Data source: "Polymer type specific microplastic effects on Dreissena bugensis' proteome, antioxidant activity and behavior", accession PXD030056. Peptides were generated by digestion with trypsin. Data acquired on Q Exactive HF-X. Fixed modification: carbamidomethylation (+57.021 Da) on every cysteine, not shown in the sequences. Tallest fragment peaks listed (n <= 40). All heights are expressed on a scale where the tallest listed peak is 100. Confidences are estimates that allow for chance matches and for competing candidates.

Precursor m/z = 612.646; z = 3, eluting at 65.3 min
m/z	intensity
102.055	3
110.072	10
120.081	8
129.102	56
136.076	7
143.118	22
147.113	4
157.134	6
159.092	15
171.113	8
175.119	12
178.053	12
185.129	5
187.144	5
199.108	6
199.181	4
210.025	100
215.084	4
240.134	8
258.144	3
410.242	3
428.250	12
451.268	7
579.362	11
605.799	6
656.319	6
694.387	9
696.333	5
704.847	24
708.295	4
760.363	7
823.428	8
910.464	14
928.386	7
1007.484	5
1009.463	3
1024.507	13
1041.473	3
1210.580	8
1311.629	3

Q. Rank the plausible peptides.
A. {"GIKEPTWNSEDKYIR": "almost certain, 99%"}

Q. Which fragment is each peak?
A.
704.847	y11++
143.118	a2+
159.092	W immonium
910.464	y7+
1024.507	y8+
175.119	y1+
428.250	b4+
579.362	y4+
694.387	y5+
171.113	b2+
240.134	int. KE-H2O
823.428	y6+
1210.580	y9+
451.268	y3+
760.363	y12-H2O++
136.076	Y immonium
656.319	y10++
605.799	y9++
199.108	int. PT
696.333	y11-NH3++
1007.484	y8-NH3+
258.144	int. KE
410.242	b4-H2O+
102.055	E immonium
1311.629	y10+